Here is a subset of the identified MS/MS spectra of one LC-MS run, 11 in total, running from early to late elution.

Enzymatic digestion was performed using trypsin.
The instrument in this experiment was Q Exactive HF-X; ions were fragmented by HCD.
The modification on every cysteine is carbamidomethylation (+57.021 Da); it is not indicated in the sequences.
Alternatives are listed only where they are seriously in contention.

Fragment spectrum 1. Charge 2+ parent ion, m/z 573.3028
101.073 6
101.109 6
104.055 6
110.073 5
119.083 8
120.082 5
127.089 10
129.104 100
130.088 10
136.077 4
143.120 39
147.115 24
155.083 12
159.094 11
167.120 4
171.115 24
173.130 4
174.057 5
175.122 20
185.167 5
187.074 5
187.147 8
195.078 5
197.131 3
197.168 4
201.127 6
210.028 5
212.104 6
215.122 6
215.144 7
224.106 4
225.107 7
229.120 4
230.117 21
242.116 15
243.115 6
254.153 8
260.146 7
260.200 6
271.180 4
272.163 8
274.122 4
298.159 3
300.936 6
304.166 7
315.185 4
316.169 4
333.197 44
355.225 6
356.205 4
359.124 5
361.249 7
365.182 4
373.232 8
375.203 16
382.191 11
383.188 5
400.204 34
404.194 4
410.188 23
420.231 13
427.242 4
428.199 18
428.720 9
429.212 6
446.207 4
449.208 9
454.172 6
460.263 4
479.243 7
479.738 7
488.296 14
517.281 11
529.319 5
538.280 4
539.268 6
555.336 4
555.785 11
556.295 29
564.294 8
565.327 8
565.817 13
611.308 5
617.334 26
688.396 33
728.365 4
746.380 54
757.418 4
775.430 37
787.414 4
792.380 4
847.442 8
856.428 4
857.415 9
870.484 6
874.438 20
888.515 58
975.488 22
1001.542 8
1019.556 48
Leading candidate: GLTQEELAER, 99%
Matched peaks: 101.073 -> immonium Q, 143.120 -> a2, 171.115 -> b2, 175.122 -> y1, 254.153 -> b3-H2O, 272.163 -> b3, 304.166 -> y2, 365.182 -> y6-NH3^2, 375.203 -> y3, 428.720 -> y7-H2O^2, 429.212 -> y7-NH3^2, 479.243 -> y8-H2O^2, 479.738 -> y8-NH3^2, 564.294 -> prec-H2O^2, 617.334 -> y5, 728.365 -> y6-H2O, 746.380 -> y6, 856.428 -> y7-H2O, 857.415 -> y7-NH3, 874.438 -> y7, 975.488 -> y8

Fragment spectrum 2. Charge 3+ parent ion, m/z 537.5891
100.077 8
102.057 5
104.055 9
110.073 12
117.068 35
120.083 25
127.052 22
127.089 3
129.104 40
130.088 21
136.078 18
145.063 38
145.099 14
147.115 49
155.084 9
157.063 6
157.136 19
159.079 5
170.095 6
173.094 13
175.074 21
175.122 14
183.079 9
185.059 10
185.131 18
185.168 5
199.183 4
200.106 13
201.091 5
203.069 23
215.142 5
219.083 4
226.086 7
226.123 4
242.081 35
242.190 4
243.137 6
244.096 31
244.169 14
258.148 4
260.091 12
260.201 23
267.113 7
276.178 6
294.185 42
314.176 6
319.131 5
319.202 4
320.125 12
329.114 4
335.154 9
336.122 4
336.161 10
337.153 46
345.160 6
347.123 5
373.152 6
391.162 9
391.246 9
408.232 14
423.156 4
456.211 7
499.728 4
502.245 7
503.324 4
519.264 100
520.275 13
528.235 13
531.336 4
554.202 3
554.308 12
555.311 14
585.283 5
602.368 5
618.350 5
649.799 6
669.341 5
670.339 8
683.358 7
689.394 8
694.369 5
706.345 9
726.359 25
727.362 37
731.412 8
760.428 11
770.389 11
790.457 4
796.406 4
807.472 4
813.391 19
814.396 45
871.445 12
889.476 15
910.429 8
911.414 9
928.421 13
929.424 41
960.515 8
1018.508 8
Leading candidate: ATASMMFTSGSTGHPK, 90%
Matched peaks: 104.055 -> immonium M, 110.073 -> immonium H, 120.083 -> immonium F, 129.104 -> y1-H2O, 130.088 -> y1-NH3, 145.099 -> a2, 147.115 -> y1, 155.084 -> b2-H2O, 173.094 -> b2, 226.123 -> b3-H2O, 244.169 -> y2, 683.358 -> y7, 770.389 -> y8, 871.445 -> y9, 1018.508 -> y10
Likely interfering peptide: GSDSGDYMLK/2 at m/z 536.74, with 145.063 -> b2, 260.091 -> b3, 260.201 -> y2, 347.123 -> b4, 391.246 -> y3, 554.308 -> y4, 669.341 -> y5, 726.359 -> y6, 813.391 -> y7, 928.421 -> y8

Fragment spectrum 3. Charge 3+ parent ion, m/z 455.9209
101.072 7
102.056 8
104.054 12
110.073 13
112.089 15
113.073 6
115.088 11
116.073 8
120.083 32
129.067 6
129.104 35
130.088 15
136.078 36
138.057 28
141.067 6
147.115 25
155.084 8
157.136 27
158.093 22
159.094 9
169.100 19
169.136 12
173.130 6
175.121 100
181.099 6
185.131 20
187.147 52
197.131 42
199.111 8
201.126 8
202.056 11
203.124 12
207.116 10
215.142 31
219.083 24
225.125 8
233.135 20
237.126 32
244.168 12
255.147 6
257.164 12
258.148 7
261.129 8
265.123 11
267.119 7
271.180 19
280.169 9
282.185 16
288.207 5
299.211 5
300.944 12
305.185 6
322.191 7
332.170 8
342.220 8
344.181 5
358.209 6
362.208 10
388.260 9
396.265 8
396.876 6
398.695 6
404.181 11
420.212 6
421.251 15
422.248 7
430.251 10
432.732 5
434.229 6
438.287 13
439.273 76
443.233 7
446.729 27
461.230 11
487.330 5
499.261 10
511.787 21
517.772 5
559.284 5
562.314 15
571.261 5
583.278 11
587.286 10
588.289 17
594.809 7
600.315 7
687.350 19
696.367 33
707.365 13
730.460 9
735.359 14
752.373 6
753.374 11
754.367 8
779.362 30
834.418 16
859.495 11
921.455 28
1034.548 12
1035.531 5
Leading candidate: ELTYEDKVLQK, 99%
Matched peaks: 101.072 -> immonium Q, 102.056 -> a1, 129.104 -> y1-H2O, 130.088 -> y1-NH3, 136.078 -> immonium Y, 147.115 -> y1, 215.142 -> a2, 225.125 -> b2-H2O, 244.168 -> y4^2, 257.164 -> y2-H2O, 258.148 -> y2-NH3, 344.181 -> b3, 388.260 -> y3, 421.251 -> y7-H2O^2, 430.251 -> y7^2, 487.330 -> y4, 511.787 -> y8^2, 562.314 -> y9^2, 730.460 -> y6, 859.495 -> y7
Likely interfering peptide: IAM[Oxidation]LSFSTHGSAK/3 at m/z 455.91, with 185.131 -> b2, 305.185 -> y3, 332.170 -> b3, 362.208 -> y4, 600.315 -> y6, 687.350 -> y7, 834.418 -> y8, 921.455 -> y9

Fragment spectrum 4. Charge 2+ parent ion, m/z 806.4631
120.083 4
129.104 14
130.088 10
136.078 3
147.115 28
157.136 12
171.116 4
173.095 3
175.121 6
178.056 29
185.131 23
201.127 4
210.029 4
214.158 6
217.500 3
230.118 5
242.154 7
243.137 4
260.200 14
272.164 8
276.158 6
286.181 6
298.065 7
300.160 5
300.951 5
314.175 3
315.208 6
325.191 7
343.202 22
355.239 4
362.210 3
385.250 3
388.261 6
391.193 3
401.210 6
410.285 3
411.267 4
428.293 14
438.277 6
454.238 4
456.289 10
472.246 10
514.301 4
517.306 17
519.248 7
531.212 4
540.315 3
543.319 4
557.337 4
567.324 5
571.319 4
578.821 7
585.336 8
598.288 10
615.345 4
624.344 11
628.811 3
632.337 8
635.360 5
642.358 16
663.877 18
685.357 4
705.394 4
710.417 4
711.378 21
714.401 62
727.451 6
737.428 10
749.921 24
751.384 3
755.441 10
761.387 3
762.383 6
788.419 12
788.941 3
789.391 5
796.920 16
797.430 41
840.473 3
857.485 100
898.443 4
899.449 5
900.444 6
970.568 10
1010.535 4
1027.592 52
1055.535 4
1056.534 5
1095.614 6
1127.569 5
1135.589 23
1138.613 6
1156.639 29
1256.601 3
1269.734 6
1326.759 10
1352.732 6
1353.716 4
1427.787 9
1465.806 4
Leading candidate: IATGLEGLPKDEQIK, 99%
Matched peaks: 129.104 -> y1-H2O, 130.088 -> y1-NH3, 147.115 -> y1, 157.136 -> a2, 171.116 -> GL internal, 173.095 -> AT internal, 185.131 -> b2, 214.158 -> QI-CO internal, 230.118 -> ATG internal, 242.154 -> QI internal, 243.137 -> LE internal, 260.200 -> y2, 272.164 -> TGL internal, 286.181 -> b3, 300.160 -> GLE internal, 315.208 -> a4, 325.191 -> b4-H2O, 343.202 -> b4, 388.261 -> y3, 401.210 -> TGLE internal, 428.293 -> a5, 438.277 -> b5-H2O, 456.289 -> b5, 514.301 -> y9^2, 517.306 -> y4, 557.337 -> a6, 567.324 -> b6-H2O, 578.821 -> y10^2, 585.336 -> b6, 598.288 -> PKDEQ internal, 624.344 -> b7-H2O, 632.337 -> y5, 635.360 -> y11^2, 642.358 -> b7, 663.877 -> y12^2, 705.394 -> y13-H2O^2, 711.378 -> PKDEQI internal, 714.401 -> y13^2, 727.451 -> a8, 737.428 -> b8-H2O, 749.921 -> y14^2, 755.441 -> b8, 857.485 -> y7, 970.568 -> y8, 1027.592 -> y9, 1095.614 -> b11, 1156.639 -> y10, 1269.734 -> y11, 1352.732 -> b13, 1427.787 -> y13, 1465.806 -> b14

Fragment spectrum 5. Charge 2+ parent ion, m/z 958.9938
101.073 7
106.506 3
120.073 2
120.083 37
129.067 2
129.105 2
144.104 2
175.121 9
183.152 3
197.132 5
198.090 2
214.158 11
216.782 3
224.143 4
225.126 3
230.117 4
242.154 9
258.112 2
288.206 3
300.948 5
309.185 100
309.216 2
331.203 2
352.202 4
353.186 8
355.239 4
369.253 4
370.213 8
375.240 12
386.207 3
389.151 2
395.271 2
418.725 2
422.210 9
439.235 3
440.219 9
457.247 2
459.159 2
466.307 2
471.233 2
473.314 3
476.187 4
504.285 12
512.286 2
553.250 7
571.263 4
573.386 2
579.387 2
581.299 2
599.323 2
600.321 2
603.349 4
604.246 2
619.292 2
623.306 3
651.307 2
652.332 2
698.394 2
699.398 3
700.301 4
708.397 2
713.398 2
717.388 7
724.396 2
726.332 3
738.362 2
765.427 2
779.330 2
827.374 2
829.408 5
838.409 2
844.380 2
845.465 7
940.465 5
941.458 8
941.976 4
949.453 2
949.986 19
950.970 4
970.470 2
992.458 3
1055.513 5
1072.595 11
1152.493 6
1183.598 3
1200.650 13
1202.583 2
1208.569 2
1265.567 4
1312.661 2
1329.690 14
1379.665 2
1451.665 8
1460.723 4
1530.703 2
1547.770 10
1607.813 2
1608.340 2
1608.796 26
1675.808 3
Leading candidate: QLQSMEQINQNVESLR, 99%
Matched peaks: 101.073 -> a1, 175.121 -> y1, 214.158 -> a2, 224.143 -> b2-H2O, 225.126 -> b2-NH3, 242.154 -> b2, 288.206 -> y2, 352.202 -> b3-H2O, 353.186 -> b3-NH3, 370.213 -> b3, 375.240 -> y3, 389.151 -> MEQ internal, 439.235 -> b4-H2O, 440.219 -> b4-NH3, 457.247 -> b4, 476.187 -> QSME internal, 504.285 -> y4, 571.263 -> b5-NH3, 603.349 -> y5, 700.301 -> b6-NH3, 717.388 -> y6, 827.374 -> b7-H2O, 829.408 -> y14-H2O^2, 838.409 -> y14^2, 845.465 -> y7, 940.465 -> b8-H2O, 941.458 -> b8-NH3, 949.986 -> prec-H2O^2, 1072.595 -> y9, 1200.650 -> y10, 1312.661 -> y11-NH3, 1329.690 -> y11, 1460.723 -> y12, 1547.770 -> y13, 1675.808 -> y14

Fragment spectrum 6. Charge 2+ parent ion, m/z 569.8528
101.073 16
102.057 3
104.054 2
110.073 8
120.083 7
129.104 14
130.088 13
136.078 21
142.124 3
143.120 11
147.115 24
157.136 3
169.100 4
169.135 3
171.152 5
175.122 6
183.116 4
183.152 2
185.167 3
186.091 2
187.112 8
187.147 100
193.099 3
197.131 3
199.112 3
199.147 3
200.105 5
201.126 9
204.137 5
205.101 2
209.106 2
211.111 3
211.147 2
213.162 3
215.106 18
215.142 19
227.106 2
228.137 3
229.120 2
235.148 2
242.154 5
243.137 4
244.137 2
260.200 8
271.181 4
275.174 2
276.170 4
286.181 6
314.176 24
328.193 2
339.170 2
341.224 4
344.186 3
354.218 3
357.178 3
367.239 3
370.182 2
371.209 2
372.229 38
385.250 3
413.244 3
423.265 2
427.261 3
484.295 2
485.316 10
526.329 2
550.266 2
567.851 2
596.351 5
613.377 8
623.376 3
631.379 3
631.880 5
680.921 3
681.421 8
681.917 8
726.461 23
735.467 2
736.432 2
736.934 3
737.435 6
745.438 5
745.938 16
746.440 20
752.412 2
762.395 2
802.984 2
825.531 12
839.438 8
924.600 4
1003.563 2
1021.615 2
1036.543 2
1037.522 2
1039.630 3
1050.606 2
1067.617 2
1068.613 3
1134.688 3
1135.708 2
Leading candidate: VDVVLQLPAGK, 99%
Matched peaks: 101.073 -> immonium Q, 129.104 -> y1-H2O, 130.088 -> y1-NH3, 147.115 -> y1, 187.112 -> a2, 204.137 -> y2, 215.106 -> b2, 275.174 -> y3, 286.181 -> a3, 314.176 -> b3, 341.224 -> VLQ internal, 354.218 -> y4-H2O, 372.229 -> y4, 385.250 -> a4, 413.244 -> b4, 427.261 -> DVVL internal, 485.316 -> y5, 526.329 -> b5, 596.351 -> y6-NH3, 613.377 -> y6, 726.461 -> y7, 825.531 -> y8, 924.600 -> y9, 1021.615 -> y10-H2O, 1039.630 -> y10

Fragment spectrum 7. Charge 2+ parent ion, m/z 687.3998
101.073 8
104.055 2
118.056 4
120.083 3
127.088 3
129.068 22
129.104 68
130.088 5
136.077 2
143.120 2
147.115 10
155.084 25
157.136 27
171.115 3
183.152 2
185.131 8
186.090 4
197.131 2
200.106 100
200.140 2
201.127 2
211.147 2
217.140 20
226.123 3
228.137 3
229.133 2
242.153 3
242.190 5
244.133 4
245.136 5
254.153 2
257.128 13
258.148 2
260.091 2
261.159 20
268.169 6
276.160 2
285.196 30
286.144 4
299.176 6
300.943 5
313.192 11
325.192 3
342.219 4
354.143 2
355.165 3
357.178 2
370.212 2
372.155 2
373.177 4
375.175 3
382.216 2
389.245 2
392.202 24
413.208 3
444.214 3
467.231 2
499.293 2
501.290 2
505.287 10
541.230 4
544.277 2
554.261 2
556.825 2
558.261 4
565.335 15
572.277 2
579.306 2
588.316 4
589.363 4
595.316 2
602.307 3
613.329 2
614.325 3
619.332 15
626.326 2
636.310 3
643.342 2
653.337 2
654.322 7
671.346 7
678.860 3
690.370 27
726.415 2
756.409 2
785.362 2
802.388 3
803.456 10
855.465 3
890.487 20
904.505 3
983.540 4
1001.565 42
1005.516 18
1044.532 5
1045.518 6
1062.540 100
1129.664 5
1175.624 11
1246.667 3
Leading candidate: MIKPSIDSLLEK, 90%
Matched peaks: 104.055 -> immonium M, 129.104 -> y1-H2O, 130.088 -> y1-NH3, 147.115 -> y1, 217.140 -> a2, 245.136 -> b2, 258.148 -> y2-H2O, 276.160 -> y2, 389.245 -> y3, 501.290 -> y9^2, 556.825 -> y10-NH3^2, 565.335 -> y10^2, 589.363 -> y5, 904.505 -> y8, 1001.565 -> y9, 1129.664 -> y10
Likely interfering peptide: GAAIGDSLANIMNK/2 at m/z 687.87, with 129.068 -> b2, 200.106 -> b3, 261.159 -> y2, 313.192 -> b4, 370.212 -> b5, 392.202 -> y3, 505.287 -> y4, 572.277 -> b7, 619.332 -> y5, 690.370 -> y6, 803.456 -> y7, 890.487 -> y8, 1005.516 -> y9, 1062.540 -> y10, 1175.624 -> y11, 1246.667 -> y12

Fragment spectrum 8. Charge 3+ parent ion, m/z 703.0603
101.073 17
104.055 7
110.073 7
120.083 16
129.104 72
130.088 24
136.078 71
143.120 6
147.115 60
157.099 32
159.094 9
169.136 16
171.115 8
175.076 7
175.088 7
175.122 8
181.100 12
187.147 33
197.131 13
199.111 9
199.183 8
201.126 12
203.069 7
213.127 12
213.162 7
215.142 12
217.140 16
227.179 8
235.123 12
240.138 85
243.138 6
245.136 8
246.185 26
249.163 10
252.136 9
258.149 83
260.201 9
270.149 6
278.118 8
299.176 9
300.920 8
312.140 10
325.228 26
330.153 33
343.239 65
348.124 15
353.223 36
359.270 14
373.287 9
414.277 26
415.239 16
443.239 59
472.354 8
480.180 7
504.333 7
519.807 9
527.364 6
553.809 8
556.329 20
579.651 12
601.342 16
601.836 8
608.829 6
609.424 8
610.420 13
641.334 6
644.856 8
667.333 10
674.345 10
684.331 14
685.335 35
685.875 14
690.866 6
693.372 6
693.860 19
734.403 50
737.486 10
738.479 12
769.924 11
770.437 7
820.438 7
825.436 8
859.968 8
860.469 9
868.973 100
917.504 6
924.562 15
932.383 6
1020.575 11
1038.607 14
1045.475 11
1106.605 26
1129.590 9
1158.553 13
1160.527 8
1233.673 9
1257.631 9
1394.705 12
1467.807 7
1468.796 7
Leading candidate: GVTIPTAPHNVNMTFIAPVK, 99%
Matched peaks: 104.055 -> immonium M, 110.073 -> immonium H, 120.083 -> immonium F, 129.104 -> a2, 130.088 -> y1-NH3, 147.115 -> y1, 157.099 -> b2, 169.136 -> PV-CO internal, 171.115 -> PT-CO internal, 181.100 -> PT-H2O internal, 187.147 -> TI-CO internal, 197.131 -> PV internal, 199.111 -> PT internal, 201.126 -> VT internal, 215.142 -> TI internal, 235.123 -> PH internal, 240.138 -> b3-H2O, 246.185 -> y2, 252.136 -> PTA-H2O internal, 258.149 -> b3, 270.149 -> PTA internal, 325.228 -> y3-H2O, 343.239 -> y3, 353.223 -> b4-H2O, 414.277 -> y4, 527.364 -> y5, 608.829 -> y11-NH3^2, 685.875 -> y12^2, 734.403 -> y13^2, 769.924 -> y14^2, 859.968 -> y16-H2O^2, 860.469 -> y16-NH3^2, 868.973 -> y16^2, 1020.575 -> y9, 1233.673 -> y11, 1467.807 -> y13

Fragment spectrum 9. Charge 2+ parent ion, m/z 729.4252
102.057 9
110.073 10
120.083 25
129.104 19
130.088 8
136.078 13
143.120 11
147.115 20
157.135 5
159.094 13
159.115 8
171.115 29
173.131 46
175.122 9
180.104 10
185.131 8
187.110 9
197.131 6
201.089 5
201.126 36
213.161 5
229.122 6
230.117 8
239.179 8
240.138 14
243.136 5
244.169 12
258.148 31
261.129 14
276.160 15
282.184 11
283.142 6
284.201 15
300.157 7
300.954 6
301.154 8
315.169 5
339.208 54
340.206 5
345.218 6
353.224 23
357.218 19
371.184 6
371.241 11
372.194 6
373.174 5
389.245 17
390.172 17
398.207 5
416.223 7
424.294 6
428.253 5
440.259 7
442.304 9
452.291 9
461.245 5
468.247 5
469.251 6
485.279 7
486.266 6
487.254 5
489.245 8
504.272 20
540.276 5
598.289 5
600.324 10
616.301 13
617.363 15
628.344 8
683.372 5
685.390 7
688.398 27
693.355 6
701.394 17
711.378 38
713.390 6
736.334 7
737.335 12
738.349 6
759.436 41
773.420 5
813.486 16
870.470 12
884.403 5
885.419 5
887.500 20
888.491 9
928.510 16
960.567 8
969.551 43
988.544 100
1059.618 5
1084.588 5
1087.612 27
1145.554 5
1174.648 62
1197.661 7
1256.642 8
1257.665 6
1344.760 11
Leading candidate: IGISVTQAALDIEK, 99%
Matched peaks: 102.057 -> immonium E, 129.104 -> y1-H2O, 130.088 -> y1-NH3, 143.120 -> a2, 147.115 -> y1, 171.115 -> b2, 258.148 -> y2-H2O, 276.160 -> y2, 283.142 -> TQA-H2O internal, 284.201 -> b3, 300.157 -> ALD internal, 301.154 -> TQA internal, 353.224 -> b4-H2O, 357.218 -> GISV internal, 372.194 -> TQAA internal, 389.245 -> y3, 416.223 -> SVTQ internal, 452.291 -> b5-H2O, 486.266 -> y4-H2O, 504.272 -> y4, 617.363 -> y5, 688.398 -> y6, 759.436 -> y7, 870.470 -> y8-NH3, 887.500 -> y8, 988.544 -> y9, 1087.612 -> y10, 1174.648 -> y11, 1344.760 -> y13

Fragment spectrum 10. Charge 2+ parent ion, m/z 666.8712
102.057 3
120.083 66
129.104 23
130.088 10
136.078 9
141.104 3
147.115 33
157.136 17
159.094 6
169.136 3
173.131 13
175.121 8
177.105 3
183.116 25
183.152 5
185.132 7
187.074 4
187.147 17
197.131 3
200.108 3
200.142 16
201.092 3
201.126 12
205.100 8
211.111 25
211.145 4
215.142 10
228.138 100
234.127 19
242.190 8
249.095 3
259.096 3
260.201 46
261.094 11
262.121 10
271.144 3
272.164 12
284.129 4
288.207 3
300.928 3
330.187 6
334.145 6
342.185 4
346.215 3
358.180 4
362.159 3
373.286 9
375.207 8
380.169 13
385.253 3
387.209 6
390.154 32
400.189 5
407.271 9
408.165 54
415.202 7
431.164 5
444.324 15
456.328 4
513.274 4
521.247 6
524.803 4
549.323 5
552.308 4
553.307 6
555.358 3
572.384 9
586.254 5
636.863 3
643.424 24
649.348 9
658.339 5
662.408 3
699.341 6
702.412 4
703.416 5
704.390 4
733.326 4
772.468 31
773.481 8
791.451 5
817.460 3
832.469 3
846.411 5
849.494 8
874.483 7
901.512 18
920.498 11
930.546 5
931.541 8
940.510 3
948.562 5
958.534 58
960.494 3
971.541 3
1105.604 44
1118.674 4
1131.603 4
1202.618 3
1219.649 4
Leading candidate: LNFGEEAQAILK, 99%
Matched peaks: 102.057 -> immonium E, 120.083 -> immonium F, 129.104 -> y1-H2O, 130.088 -> y1-NH3, 147.115 -> y1, 157.136 -> AI-CO internal, 177.105 -> FG-CO internal, 185.132 -> AI internal, 187.074 -> GE internal, 200.108 -> AQ internal, 200.142 -> a2, 205.100 -> FG internal, 211.111 -> b2-NH3, 228.138 -> b2, 234.127 -> NF-CO internal, 242.190 -> y2-H2O, 259.096 -> EE internal, 260.201 -> y2, 262.121 -> NF internal, 271.144 -> AQA internal, 334.145 -> FGE internal, 358.180 -> b3-NH3, 373.286 -> y3, 375.207 -> b3, 400.189 -> EAQA internal, 415.202 -> b4-NH3, 444.324 -> y4, 553.307 -> y10^2, 555.358 -> y5-NH3, 572.384 -> y5, 643.424 -> y6, 772.468 -> y7, 901.512 -> y8, 958.534 -> y9, 1105.604 -> y10, 1202.618 -> y11-NH3, 1219.649 -> y11
Likely interfering peptide: TLGLVGYGLIAQK/2 at m/z 666.90, with 215.142 -> b2, 272.164 -> b3, 346.215 -> y3, 385.253 -> b4, 849.494 -> y8, 948.562 -> y9, 1118.674 -> y11

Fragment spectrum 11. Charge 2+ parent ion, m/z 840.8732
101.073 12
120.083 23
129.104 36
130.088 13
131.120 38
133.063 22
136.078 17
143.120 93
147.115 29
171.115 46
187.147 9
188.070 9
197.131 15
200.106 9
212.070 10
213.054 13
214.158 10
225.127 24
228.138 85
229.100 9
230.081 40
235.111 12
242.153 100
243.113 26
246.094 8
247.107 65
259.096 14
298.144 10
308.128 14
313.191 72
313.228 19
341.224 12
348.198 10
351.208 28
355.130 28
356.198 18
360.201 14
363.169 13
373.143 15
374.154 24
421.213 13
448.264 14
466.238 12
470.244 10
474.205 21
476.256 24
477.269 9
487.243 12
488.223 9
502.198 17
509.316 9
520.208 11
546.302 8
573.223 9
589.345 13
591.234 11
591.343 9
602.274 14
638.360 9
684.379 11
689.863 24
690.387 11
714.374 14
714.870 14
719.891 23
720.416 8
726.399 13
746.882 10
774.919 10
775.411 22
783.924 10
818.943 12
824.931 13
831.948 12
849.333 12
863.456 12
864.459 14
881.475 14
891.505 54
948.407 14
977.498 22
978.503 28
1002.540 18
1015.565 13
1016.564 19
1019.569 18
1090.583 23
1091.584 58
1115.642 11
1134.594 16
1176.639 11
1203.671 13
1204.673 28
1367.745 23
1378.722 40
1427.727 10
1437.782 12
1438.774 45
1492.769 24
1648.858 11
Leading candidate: EENFAEEVMNQINN, 90%
Matched peaks: 101.073 -> immonium Q, 120.083 -> immonium F, 133.063 -> y1, 230.081 -> y2-NH3, 247.107 -> y2, 259.096 -> b2, 355.130 -> b3-H2O, 373.143 -> b3, 470.244 -> y4-H2O, 502.198 -> b4-H2O, 520.208 -> b4, 849.333 -> b7, 948.407 -> b8
Likely interfering peptide: AVGLSGYLLGVNPFDQPGVEAYKK/3 at m/z 841.46, with 147.115 -> y1, 171.115 -> b2, 228.138 -> b3, 341.224 -> b4, 509.316 -> y4, 638.360 -> y5, 891.505 -> y8, 1019.569 -> y9, 1134.594 -> y10, 1378.722 -> y12, 1492.769 -> y13, 1648.858 -> y15